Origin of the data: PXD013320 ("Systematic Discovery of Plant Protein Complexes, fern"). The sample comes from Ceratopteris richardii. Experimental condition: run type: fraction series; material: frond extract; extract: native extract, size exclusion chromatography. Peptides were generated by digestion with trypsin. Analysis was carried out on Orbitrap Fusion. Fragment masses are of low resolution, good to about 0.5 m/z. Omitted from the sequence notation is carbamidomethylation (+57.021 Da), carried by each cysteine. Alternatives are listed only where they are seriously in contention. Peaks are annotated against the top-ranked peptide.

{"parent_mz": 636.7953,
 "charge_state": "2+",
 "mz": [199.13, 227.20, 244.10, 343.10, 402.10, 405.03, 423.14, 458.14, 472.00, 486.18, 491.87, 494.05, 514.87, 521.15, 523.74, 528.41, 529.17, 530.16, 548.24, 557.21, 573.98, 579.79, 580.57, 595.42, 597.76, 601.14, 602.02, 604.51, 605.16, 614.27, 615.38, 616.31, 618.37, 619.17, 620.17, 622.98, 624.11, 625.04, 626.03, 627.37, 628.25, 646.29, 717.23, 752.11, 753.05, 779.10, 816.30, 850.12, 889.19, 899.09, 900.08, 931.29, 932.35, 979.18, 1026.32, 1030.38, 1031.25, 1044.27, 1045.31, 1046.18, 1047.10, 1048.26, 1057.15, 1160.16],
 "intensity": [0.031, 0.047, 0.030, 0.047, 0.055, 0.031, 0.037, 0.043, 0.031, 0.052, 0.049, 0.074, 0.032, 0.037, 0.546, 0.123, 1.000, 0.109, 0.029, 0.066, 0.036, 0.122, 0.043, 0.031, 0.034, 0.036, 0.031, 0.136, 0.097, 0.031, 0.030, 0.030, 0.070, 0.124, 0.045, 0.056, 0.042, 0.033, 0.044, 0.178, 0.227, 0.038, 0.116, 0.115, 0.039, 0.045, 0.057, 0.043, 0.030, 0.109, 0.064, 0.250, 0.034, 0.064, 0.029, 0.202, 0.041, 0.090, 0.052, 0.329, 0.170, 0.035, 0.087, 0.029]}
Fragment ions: y3-H2O 405.03, y3 423.14, y4 494.05, b4 521.15, y8++ 523.74, y5 622.98, parent-H2O++ 627.37, y6 752.11, y6 isotope 753.05, b6 779.10, b7 850.12, y7 899.09, y7 isotope 900.08, b8 979.18, y8 1046.18, y8 isotope 1047.10
Best match: ILFM(ox)EEAEM(ox)K (99%)
Modifications: oxidation on M4 and oxidation on M9; Elemental formula: C55H89N11O19S2; Theoretical neutral mass: 1271.5778 Da; Matched intensity: 32%; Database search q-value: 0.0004; Residues the ladder does not order: M9-K10